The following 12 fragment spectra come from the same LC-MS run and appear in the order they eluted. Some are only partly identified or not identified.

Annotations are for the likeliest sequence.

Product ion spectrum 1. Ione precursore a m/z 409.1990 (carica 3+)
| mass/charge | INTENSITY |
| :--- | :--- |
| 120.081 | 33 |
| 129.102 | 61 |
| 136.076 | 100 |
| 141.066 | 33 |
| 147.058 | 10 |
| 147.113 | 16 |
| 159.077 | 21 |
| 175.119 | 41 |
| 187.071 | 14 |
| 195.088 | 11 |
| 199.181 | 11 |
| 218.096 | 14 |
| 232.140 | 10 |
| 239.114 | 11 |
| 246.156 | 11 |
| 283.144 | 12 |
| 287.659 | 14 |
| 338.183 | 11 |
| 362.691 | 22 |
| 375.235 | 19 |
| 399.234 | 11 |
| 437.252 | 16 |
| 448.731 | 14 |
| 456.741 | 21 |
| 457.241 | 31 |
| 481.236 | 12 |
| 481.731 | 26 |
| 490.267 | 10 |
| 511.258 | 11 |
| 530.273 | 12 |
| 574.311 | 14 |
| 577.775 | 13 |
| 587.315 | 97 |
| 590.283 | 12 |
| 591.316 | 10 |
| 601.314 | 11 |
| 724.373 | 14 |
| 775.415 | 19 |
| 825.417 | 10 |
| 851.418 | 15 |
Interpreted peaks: 159.077 a2 | 175.119 y1 | 187.071 b2 | 362.691 y6^2 | 375.235 y3 | 448.731 y8^2 | 490.267 y4 | 511.258 y9-H2O^2 | 577.775 y10^2 | 587.315 y5 | 724.373 y6 | 825.417 y7
Top candidate: ADE[Methyl]ATHPDSLR (80%) or AD[Methyl]EATHPDSLR (10%)
These differ only in where the modification sits.

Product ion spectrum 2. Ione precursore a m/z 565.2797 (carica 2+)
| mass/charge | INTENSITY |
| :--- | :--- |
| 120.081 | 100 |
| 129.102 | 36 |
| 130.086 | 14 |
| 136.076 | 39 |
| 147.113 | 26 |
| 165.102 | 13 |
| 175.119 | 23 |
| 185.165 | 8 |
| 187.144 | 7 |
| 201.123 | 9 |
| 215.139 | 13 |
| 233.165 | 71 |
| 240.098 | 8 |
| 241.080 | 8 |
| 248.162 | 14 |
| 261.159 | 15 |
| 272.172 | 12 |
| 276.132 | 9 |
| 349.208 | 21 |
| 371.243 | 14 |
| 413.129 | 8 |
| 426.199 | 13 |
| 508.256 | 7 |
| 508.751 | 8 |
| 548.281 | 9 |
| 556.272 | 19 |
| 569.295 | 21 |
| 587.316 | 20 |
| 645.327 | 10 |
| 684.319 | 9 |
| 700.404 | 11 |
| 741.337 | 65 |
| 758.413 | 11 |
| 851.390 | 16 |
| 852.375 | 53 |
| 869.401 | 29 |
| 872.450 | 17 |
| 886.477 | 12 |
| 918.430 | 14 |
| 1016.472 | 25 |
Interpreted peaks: 120.081 F immonium | 129.102 y1-H2O | 130.086 y1-NH3 | 136.076 Y immonium | 147.113 y1 | 233.165 a2 | 248.162 y2 | 261.159 b2 | 276.132 int FQ | 349.208 y3 | 426.199 y8-H2O^2 | 556.272 prec-H2O^2 | 569.295 y5 | 684.319 y6 | 741.337 y7 | 851.390 y8-H2O | 852.375 y8-NH3 | 869.401 y8 | 1016.472 y9
Top candidate: IFQGDGYTTK (99%)
Monoisotopic mass: 1128.5451 Da
Precursor error: -0.3 ppm

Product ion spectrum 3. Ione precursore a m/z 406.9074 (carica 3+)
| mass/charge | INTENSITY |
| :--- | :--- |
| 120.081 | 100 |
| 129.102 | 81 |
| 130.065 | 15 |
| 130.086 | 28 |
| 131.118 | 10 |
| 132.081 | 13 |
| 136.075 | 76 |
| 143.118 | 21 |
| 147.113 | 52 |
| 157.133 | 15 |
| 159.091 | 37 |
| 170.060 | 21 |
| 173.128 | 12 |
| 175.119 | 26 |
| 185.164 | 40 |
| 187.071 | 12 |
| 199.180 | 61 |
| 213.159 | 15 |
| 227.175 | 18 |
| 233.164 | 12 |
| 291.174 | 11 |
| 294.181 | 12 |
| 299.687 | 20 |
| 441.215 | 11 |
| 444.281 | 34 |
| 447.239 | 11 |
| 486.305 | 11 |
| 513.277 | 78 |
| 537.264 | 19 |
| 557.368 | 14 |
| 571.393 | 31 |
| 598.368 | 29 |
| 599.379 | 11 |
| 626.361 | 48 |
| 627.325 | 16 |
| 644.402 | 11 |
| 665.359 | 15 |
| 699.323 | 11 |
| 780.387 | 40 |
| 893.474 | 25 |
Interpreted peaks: 120.081 F immonium | 129.102 y1-H2O | 130.086 y1-NH3 | 147.113 y1 | 185.164 a2 | 213.159 b2 | 447.239 y7^2 | 537.264 y4 | 665.359 y5 | 780.387 y6 | 893.474 y7
Top candidate: VLILN[Deamidated]KFNEK (99%)
Monoisotopic mass: 1217.7020 Da
Precursor error: -1.3 ppm

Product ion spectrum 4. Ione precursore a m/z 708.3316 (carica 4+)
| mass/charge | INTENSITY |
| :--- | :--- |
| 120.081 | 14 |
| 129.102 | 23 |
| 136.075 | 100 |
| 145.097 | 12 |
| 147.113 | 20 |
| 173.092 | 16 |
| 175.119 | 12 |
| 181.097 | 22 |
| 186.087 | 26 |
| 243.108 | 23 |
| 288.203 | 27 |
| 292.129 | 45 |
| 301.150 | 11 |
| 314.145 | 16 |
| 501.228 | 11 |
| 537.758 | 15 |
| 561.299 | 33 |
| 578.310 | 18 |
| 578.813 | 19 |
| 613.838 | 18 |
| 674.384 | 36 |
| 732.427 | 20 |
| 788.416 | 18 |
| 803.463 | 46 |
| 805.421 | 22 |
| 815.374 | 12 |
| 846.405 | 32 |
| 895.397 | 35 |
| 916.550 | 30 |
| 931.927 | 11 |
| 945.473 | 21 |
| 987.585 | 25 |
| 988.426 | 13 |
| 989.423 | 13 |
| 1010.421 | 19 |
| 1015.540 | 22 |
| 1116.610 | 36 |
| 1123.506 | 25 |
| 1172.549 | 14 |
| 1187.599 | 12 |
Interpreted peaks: 136.075 Y immonium | 175.119 y1 | 288.203 y2 | 537.758 b10^2 | 561.299 y5 | 674.384 y6 | 805.421 y7 | 815.374 b17-H2O^2 | 931.927 b19^2 | 1187.599 b11
Top candidate: TGISHNHNVNISGGN[Deamidated]GSTNYMISADLR (70%) or TGISHNHNVNISGGNGSTN[Deamidated]YMISADLR (10%)
These differ only in where the modification sits.

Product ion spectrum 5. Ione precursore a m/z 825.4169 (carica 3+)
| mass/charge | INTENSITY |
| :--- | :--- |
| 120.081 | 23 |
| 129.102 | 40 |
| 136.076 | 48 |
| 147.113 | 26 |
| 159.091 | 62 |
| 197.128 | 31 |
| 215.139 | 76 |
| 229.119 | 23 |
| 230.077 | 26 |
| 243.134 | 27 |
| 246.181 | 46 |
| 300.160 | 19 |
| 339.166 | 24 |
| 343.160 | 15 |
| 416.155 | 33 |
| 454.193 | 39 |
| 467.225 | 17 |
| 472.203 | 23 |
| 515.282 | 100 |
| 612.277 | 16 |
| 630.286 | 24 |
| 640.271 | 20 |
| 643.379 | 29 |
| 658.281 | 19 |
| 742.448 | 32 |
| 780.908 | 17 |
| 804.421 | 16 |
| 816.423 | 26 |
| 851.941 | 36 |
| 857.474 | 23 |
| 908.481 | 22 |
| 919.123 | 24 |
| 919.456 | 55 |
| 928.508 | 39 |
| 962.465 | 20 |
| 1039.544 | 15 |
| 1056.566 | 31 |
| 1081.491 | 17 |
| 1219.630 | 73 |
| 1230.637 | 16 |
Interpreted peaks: 129.102 y1-H2O | 136.076 Y immonium | 147.113 y1 | 159.091 W immonium | 215.139 a2 | 230.077 int ND | 243.134 b2 | 246.181 y2 | 339.166 b3-H2O | 343.160 int IND | 416.155 int NDW | 454.193 b4-H2O | 472.203 b4 | 515.282 y5 | 630.286 a5 | 640.271 b5-H2O | 643.379 y6 | 658.281 b5 | 742.448 y7 | 780.908 y15^2 | 816.423 y16^2 | 851.941 y17^2 | 857.474 y8 | 908.481 y18^2 | 928.508 y9 | 1039.544 y10-NH3 | 1056.566 y10 | 1219.630 y11
Top candidate: EINDWIAAGNGIYQADVKPGDVK with an M+1 precursor (99%)
Monoisotopic mass: 2472.2285 Da

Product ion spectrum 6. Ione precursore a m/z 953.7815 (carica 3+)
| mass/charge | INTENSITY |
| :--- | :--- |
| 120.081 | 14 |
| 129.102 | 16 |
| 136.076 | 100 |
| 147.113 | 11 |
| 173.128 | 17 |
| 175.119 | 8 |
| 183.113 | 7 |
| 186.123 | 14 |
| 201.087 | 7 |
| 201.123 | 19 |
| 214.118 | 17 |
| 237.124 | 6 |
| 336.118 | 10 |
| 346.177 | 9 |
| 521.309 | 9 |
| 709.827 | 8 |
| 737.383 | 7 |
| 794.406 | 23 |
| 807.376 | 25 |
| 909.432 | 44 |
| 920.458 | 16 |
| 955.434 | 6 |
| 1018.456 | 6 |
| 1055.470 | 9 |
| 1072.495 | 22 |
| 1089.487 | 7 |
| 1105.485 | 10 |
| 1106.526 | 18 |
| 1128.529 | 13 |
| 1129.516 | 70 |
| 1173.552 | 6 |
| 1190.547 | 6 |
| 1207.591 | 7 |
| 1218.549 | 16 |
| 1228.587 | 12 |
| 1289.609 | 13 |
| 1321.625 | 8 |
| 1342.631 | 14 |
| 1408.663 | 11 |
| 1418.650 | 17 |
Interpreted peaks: 120.081 F immonium | 129.102 y1-H2O | 136.076 Y immonium | 147.113 y1 | 173.128 a2 | 183.113 b2-H2O | 186.123 int VN-CO | 201.087 int AE | 201.123 b2 | 214.118 int VN | 336.118 int GYD | 346.177 b3-H2O | 521.309 y4 | 709.827 b12^2 | 737.383 y6 | 794.406 y7 | 807.376 b14-H2O^2 | 909.432 y8 | 1055.470 y9-NH3 | 1072.495 y9 | 1105.485 b9 | 1129.516 y10 | 1228.587 y11 | 1289.609 b11 | 1342.631 y12 | 1418.650 b12
Top candidate: VTYGYDDKYLAEVNVGYN[Deamidated]GSENFLK (99%)
Monoisotopic mass: 2858.3287 Da
Precursor error: -2.1 ppm

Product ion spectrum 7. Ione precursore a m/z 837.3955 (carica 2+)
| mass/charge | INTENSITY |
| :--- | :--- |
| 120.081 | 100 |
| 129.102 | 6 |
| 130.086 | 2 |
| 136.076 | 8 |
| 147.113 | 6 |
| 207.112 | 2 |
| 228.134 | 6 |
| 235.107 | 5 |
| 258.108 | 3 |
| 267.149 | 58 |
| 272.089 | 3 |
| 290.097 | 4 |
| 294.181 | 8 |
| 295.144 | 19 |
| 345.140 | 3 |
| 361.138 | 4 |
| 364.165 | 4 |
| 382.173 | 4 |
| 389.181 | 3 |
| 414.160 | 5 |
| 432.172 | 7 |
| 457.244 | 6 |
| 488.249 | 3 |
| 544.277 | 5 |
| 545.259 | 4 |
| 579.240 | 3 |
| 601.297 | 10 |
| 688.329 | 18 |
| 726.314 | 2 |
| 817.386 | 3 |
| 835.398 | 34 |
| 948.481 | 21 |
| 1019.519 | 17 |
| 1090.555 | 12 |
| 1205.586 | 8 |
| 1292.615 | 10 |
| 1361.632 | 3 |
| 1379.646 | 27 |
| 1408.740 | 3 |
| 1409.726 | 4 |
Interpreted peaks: no assignments
Top candidate: no confident match

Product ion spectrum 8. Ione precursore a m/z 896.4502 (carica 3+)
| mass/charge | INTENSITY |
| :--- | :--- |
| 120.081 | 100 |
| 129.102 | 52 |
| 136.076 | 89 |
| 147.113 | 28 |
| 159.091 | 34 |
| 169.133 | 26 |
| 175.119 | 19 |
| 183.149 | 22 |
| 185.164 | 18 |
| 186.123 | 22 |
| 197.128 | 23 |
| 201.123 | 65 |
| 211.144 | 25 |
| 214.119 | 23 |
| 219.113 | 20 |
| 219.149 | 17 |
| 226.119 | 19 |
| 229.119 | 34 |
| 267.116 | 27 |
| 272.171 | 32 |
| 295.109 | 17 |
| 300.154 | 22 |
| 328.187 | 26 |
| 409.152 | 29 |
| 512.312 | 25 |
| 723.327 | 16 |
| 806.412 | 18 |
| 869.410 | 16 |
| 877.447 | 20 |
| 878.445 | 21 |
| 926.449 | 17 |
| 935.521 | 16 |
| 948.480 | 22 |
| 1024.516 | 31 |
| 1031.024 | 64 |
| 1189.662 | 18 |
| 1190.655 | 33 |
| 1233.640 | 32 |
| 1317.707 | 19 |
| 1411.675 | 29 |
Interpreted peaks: 120.081 F immonium | 136.076 Y immonium | 159.091 W immonium | 175.119 y1 | 267.116 a2 | 272.171 y2 | 295.109 b2 | 409.152 b3 | 806.412 y7 | 877.447 y8 | 878.445 y8+i | 948.480 y17^2 | 1024.516 y9 | 1411.675 y12
Top candidate: YMNVGLIGTVNLSNWFAGYKGEPR with an M+1 precursor (85%)
Monoisotopic mass: 2685.3373 Da

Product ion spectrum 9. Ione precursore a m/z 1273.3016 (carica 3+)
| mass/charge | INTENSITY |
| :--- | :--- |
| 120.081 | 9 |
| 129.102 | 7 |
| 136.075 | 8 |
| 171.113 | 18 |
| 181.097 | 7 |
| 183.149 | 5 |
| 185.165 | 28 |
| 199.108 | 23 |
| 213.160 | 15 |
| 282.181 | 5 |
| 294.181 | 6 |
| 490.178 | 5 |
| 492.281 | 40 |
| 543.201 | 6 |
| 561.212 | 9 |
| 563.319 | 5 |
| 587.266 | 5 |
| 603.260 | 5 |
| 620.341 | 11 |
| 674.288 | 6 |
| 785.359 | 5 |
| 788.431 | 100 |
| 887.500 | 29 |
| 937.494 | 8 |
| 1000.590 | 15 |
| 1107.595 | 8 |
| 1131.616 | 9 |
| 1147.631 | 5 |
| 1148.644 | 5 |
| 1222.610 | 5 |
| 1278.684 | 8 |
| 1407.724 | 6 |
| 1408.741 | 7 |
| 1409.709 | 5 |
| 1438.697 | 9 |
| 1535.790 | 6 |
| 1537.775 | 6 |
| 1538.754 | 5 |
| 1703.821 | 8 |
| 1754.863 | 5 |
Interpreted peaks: 120.081 F immonium | 129.102 y1-H2O | 171.113 int PT-CO | 181.097 int PT-H2O | 185.165 a2 | 199.108 int PT | 213.160 b2 | 282.181 int API | 294.181 y2 | 490.178 int PM[Oxidation]MN | 492.281 y4 | 563.319 y5 | 603.260 int PM[Oxidation]MNI | 620.341 y6 | 788.431 y8 | 887.500 y9 | 1000.590 y10 | 1131.616 y11 | 1222.610 y23-NH3^2 | 1278.684 y12 | 1407.724 y13 | 1535.790 y14
Top candidate: VLPTPM[Oxidation]MNIIN[Deamidated]GGSHSDAPIAFQEFMIVPAGAPTFK with an M+2 precursor (65%) or VLPTPM[Oxidation]MN[Deamidated]IINGGSHSDAPIAFQEFMIVPAGAPTFK with an M+2 precursor (15%)

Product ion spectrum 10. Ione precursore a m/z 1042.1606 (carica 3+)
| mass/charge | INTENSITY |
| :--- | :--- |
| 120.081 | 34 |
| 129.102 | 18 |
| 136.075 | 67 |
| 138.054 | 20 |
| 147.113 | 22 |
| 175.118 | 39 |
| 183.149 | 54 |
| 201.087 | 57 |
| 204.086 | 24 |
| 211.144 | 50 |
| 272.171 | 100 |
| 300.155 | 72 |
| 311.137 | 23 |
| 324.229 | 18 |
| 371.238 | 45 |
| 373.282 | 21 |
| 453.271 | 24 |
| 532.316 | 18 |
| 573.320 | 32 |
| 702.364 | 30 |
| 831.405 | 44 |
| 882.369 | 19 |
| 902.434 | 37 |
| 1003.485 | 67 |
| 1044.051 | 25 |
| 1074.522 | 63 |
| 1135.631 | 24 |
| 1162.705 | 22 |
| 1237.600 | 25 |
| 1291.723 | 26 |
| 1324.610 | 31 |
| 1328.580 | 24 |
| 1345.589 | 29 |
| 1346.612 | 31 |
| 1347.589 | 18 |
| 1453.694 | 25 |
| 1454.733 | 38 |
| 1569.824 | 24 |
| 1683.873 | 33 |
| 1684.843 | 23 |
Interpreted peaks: 120.081 F immonium | 136.075 Y immonium | 175.118 y1 | 183.149 int PL-CO | 201.087 int AE | 211.144 int PL | 272.171 y2 | 311.137 b2 | 324.229 int PLI | 371.238 y3 | 453.271 int PLIE | 573.320 y5 | 702.364 y6 | 831.405 y7 | 902.434 y8 | 1003.485 y9 | 1074.522 y10 | 1237.600 y11 | 1324.610 y12 | 1328.580 b11-H2O | 1346.612 b11
Top candidate: YFLMNWN[Deamidated]YGGVPLIESYATAEEAMVPR with an M+2 precursor (40%) or YFLMN[Deamidated]WNYGGVPLIESYATAEEAMVPR with an M+2 precursor (35%) or YFLMNWNYGGVPLIESYATAEEAMVPR with an M+3 precursor (5%) or YFLMNWNYGGVPIIESYATAEEAMVPR with an M+3 precursor (5%)

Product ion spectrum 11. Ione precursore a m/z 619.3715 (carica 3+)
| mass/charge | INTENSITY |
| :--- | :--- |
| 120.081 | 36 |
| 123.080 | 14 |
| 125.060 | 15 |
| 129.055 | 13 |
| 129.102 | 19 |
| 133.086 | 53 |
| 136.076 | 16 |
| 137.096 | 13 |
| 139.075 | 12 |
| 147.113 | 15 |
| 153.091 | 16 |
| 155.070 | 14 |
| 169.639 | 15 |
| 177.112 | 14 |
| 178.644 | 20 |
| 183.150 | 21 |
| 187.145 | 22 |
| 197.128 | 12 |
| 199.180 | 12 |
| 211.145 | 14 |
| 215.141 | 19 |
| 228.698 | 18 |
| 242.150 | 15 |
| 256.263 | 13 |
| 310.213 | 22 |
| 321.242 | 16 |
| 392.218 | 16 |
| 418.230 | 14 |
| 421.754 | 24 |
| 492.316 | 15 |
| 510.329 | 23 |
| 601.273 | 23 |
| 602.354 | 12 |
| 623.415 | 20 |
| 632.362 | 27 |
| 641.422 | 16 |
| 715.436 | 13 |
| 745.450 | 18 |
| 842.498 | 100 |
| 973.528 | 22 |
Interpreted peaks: 129.102 y1-H2O | 147.113 y1 | 183.150 int PL-CO | 187.145 a2 | 197.128 b2-H2O | 211.145 int PL | 215.141 b2 | 242.150 int LQ | 310.213 b3-H2O | 418.230 y4 | 421.754 y8^2 | 510.329 b5-H2O | 623.415 b6-H2O | 632.362 y6 | 641.422 b6 | 745.450 y7 | 842.498 y8 | 973.528 y9
Top candidate: LTLLSLLQMPLTIAAEK with an M+1 precursor (99%)
Monoisotopic mass: 1854.0900 Da

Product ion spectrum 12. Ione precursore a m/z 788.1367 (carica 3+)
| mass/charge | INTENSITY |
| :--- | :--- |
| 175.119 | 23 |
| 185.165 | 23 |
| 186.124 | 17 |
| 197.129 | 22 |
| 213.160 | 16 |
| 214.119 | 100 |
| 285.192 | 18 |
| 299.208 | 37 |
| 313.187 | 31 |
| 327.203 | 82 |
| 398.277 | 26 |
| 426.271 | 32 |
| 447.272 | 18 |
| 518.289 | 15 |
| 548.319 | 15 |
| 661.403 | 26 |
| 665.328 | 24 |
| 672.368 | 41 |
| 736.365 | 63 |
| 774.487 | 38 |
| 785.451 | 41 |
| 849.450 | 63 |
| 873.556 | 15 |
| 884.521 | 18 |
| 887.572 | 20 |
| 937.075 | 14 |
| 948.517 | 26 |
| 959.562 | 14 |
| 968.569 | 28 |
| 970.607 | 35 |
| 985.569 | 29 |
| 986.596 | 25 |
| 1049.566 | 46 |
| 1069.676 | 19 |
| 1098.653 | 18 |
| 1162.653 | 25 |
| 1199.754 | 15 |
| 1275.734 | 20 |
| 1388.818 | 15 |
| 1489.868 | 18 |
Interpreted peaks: 175.119 y1 | 185.165 int VI-CO | 186.124 a3 | 197.129 int VP | 213.160 int VI | 214.119 b3 | 299.208 a4 | 327.203 b4 | 398.277 a5 | 426.271 b5 | 447.272 int PVIH | 518.289 y4 | 548.319 int PVIHT | 661.403 int PVIHTL | 665.328 y5 | 672.368 y6-CH4SO | 736.365 y6 | 785.451 y7-CH4SO | 849.450 y7 | 884.521 y8-CH4SO | 948.517 y8 | 959.562 y17-H2O^2 | 968.569 y17^2 | 985.569 y9-CH4SO | 1049.566 y9 | 1098.653 y10-CH4SO | 1162.653 y10 | 1199.754 b12 | 1275.734 y11 | 1388.818 y12 | 1489.868 y13
Top candidate: GGVIVPVIHTLLLTVLAM[Oxidation]TIER with an M+1 precursor (99%)
Monoisotopic mass: 2360.3865 Da

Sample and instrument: The sample was digested using trypsin. MS2 spectra: HCD, acquired on Q Exactive HF.